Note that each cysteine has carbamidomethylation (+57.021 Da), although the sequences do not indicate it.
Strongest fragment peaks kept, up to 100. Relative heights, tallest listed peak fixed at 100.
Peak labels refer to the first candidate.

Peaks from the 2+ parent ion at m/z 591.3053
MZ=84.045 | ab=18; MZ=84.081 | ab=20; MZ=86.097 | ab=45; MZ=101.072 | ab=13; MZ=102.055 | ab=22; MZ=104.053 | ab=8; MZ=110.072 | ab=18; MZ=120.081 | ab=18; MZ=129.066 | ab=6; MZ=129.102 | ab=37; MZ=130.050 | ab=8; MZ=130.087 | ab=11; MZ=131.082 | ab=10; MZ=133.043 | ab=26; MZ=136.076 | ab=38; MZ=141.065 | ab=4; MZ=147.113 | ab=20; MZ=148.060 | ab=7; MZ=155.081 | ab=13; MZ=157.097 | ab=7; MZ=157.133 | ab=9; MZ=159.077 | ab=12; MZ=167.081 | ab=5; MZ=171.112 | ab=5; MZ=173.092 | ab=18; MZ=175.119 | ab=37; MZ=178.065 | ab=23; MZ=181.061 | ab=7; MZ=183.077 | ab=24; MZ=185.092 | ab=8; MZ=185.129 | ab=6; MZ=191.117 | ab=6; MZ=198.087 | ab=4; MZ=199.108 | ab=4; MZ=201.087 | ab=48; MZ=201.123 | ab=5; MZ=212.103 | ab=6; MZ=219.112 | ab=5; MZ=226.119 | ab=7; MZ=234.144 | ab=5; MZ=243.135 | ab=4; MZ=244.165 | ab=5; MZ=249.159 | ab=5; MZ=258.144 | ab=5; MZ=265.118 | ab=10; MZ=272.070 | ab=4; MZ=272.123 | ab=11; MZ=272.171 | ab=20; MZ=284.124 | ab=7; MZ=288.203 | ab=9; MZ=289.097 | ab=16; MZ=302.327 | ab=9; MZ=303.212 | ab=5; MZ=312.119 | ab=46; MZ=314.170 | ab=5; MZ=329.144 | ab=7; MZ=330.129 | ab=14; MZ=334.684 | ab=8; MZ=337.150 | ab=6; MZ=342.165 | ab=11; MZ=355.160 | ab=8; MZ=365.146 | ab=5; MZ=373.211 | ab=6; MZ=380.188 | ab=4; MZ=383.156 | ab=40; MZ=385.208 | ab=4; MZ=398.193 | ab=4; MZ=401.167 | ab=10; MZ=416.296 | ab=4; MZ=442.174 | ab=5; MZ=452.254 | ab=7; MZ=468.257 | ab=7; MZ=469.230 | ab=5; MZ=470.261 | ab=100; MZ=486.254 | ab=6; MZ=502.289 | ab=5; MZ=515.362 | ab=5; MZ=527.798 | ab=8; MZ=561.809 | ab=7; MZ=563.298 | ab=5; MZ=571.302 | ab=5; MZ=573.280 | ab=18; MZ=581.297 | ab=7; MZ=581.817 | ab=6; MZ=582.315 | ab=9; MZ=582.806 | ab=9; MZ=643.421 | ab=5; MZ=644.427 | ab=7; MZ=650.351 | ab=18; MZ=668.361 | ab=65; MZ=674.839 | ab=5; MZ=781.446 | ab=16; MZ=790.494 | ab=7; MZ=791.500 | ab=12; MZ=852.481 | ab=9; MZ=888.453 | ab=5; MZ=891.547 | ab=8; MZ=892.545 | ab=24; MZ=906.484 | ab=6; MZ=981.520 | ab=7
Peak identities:
y4+	470.261
y6+	668.361
b2+	201.087
b3-H2O+	312.119
Imm-L/I	86.097
b4-H2O+	383.156
y1-H2O+	129.102
b2-H2O+	183.077
a1+	102.055
y1+	147.113
Imm-K-NH3	84.081
a2+	173.092
y6-H2O+	650.351
Imm-E-H2O	84.045
y7+	781.446
b3+	330.129
int AEA	272.123
y1-NH3+	130.087
b4+	401.167
y8+	852.481
int AL-CO	157.133
y6++	334.684
y4-H2O+	452.254
y9+	981.520
y3+	373.211
int AL	185.129
int EAL	314.170
y2-H2O+	258.144
b9-H2O+	888.453
int PT-CO	171.112
int AEAL	385.208
int PT	199.108
Peptide: EAEALPTPPEK
Probability: 99%
Competing matches: -
Modifications: none; Calculated mass: 1180.5976 Da; Explained intensity: 51%; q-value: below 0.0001; Protein match: Tubulin-specific chaperone A (QR46_1608, A0A132NWD1); Location: 84-94; Taxon: Giardia duodenalis; Neutral mass: 1180.596 Da; Stretches of unproven order: E1-A2, P6-T7, P9-E10
Likely interfering peptide: CQTFQVLKR, 2+, precursor 590.32. Ions: y1+ 175.119, b2+ 289.097, y2+ 303.212, y3+ 416.296, y4+ 515.362, y5+ 643.421, y6+ 790.494, y7+ 891.547

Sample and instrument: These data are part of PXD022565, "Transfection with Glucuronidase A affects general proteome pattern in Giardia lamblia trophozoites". The origin of the sample is Giardia duodenalis assemblage B. Sample conditions: strain: WBC6; material: trophozoites; genotype: wild type (untransfected); medium: modified TYI-S-33. Protease used: trypsin. The fragmentation method was HCD, and the measurements were made on Q Exactive HF.